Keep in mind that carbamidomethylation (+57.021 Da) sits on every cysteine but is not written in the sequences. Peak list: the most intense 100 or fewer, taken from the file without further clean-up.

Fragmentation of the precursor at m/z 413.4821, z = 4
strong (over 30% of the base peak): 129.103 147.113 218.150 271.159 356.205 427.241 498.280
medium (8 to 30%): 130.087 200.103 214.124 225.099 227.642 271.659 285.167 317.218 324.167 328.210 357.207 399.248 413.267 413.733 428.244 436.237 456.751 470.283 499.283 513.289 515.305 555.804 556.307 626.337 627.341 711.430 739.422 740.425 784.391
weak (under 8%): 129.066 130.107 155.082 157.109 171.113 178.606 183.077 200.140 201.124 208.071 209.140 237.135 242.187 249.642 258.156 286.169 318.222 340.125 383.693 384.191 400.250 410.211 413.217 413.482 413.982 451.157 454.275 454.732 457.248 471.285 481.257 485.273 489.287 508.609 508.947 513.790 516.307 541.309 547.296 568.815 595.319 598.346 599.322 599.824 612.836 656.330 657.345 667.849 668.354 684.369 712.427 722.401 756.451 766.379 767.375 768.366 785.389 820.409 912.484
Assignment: RQAAAQLKQDSHVAK
Certainty: 0.99
Not ruled out: none in contention
Theoretical neutral mass: 1649.8962 Da
Matched intensity: 91%
Cleavages seen: 13 of 14
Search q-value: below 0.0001
Organism: Paracoccus denitrificans
Neutral mass: 1649.899 Da
Stretches of unproven order: R1-Q2
Assigned peaks: 147.113 [y(1)]; 218.150 [y(2)]; 317.218 [y(3)]; 454.275 [y(4)]; 227.642 [y(4)(2+)]; 541.309 [y(5)]; 271.159 [y(5)(2+)]; 656.330 [y(6)]; 784.391 [y(7)]; 912.484 [y(8)]; 456.751 [y(8)(2+)]; 513.289 [y(9)(2+)]; 612.836 [y(11)(2+)]; 285.167 [b(2)]; 356.205 [b(3)]; 178.606 [b(3)(2+)]; 427.241 [b(4)]; 214.124 [b(4)(2+)]; 498.280 [b(5)]; 249.642 [b(5)(2+)]; 626.337 [b(6)]; 739.422 [b(7)]; 555.804 [b(10)(2+)]; 599.322 [b(11)(2+)]; 667.849 [b(12)(2+)]; 129.103 [y(1)-H2O]; 130.087 [y(1)-NH3]; 200.140 [y(2)-H2O]; 201.124 [y(2)-NH3]; 766.379 [y(7)-H2O]; 767.375 [y(7)-NH3]; 383.693 [y(7)-H2O(2+)]; 384.191 [y(7)-NH3(2+)]; 568.815 [y(10)-NH3(2+)]; 410.211 [b(4)-NH3]; 481.257 [b(5)-NH3]; 722.401 [b(7)-NH3]; 489.287 [b(9)-H2O(2+)]; 547.296 [b(10)-NH3(2+)]; 328.210 [a(3)]; 399.248 [a(4)]; 470.283 [a(5)]; 598.346 [a(6)]; 711.430 [a(7)]; 413.482 [prec(4+)]; 171.113 [internal-VA]; 200.103 [internal-QA]; 209.140 [internal-HV-CO]; 225.099 [internal-SH]; 237.135 [internal-HV]; 242.187 [internal-LK]; 324.167 [internal-SHV]; 340.125 [internal-DSH]; 485.273 [internal-LKQD]; 130.107 [y(1)-H2O iso1]; 271.659 [y(5)(2+) iso1]; 286.169 [b(2) iso1]; 318.222 [y(3) iso1]; 357.207 [b(3) iso1]; 400.250 [a(4) iso1]; 413.733 [prec(4+) iso1]; 413.982 [prec(4+) iso2]; 428.244 [b(4) iso1]; 457.248 [y(8)(2+) iso1]; 471.285 [a(5) iso1]; 499.283 [b(5) iso1]; 513.790 [y(9)(2+) iso1]; 556.307 [b(10)(2+) iso1]; 599.824 [b(11)(2+) iso1]; 627.341 [b(6) iso1]; 740.425 [b(7) iso1]; 785.389 [y(7) iso1]

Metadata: Sample source (organism): Paracoccus denitrificans PD1222. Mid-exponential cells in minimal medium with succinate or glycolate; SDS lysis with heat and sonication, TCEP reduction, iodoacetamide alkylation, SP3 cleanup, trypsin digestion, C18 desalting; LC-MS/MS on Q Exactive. Digestion protease: trypsin. Acquisition instrument: Q Exactive.